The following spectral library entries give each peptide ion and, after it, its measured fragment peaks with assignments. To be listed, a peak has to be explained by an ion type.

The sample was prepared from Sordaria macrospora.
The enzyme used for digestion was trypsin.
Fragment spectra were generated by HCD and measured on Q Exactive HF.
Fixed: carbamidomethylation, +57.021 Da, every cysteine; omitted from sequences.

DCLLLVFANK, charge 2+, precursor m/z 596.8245
-----
* 84.08;0.11 "imm(K-NH3)"
* 86.10;0.75 "imm(L/I)"
* 88.04;0.12 "a1"
* 120.08;0.33 "imm(F)"
* 129.10;0.19 "y1-H2O"
* 227.18;0.15 "int. LL"
* 244.13;0.09 "y2-NH3"
* 248.07;0.18 "a2"
* 261.16;0.35 "y2"
* 276.07;1.00 "b2"
* 332.19;0.29 "y3"
* 389.15;0.41 "b3"
* 479.26;0.57 "y4"
* 578.33;0.17 "y5"
* 691.41;0.15 "y6"
* 804.49;0.31 "y7"
-----
Probability: 0.99

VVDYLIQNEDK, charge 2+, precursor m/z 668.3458
-----
* 102.06;0.05 "imm(E)"
* 129.10;0.10 "y1-H2O"
* 130.09;0.04 "y1-NH3"
* 136.08;0.31 "imm(Y)"
* 147.11;0.03 "y1"
* 171.15;1.00 "a2"
* 199.14;0.38 "b2"
* 244.09;0.03 "int. NE"
* 244.13;0.03 "y2-H2O"
* 251.10;0.17 "int. DY-CO"
* 262.14;0.11 "y2"
* 277.15;0.04 "int. YL"
* 279.10;0.22 "int. DY"
* 314.17;0.37 "b3"
* 378.17;0.06 "int. VDY"
* 392.18;0.22 "int. DYL"
* 485.23;0.03 "int. IQNE"
* 488.20;0.04 "y4-NH3"
* 491.25;0.05 "int. VDYL"
* 615.27;0.06 "y5-H2O"
* 616.26;0.19 "y5-NH3"
* 633.28;0.23 "y5"
* 746.37;0.37 "y6"
* 859.45;0.22 "y7"
* 1022.51;0.13 "y8"
* 1137.54;0.38 "y9"
-----
Probability: 0.99

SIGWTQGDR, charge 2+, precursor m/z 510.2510
-----
* 86.10;0.19 "imm(L/I)"
* 158.09;0.01 "y1-NH3"
* 159.09;0.13 "imm(W)"
* 173.13;1.00 "a2"
* 175.12;0.14 "y1"
* 201.12;0.12 "b2"
* 216.11;0.07 "int. GW-CO"
* 230.11;0.08 "int. TQ"
* 244.11;0.06 "int. GW"
* 258.15;0.04 "b3"
* 347.17;0.06 "y3"
* 475.23;0.07 "y4"
* 576.27;0.20 "y5"
* 762.35;0.04 "y6"
* 819.38;0.37 "y7"
-----
Probability: 0.99

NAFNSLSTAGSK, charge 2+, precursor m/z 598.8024
-----
* 86.10;0.08 "imm(L/I)"
* 87.06;0.08 "a1"
* 120.08;0.72 "imm(F)"
* 147.11;0.06 "y1"
* 158.09;1.00 "a2"
* 186.09;0.55 "b2"
* 234.14;0.05 "y2"
* 262.12;0.07 "int. FN"
* 291.17;0.09 "y3"
* 316.13;0.06 "b3-NH3"
* 333.16;0.32 "b3"
* 362.20;0.18 "y4"
* 463.25;0.07 "y5"
* 550.29;0.38 "y6"
* 663.37;0.08 "y7"
* 750.40;0.33 "y8"
* 864.45;0.49 "y9"
* 1011.52;0.31 "y10"
-----
Probability: 0.99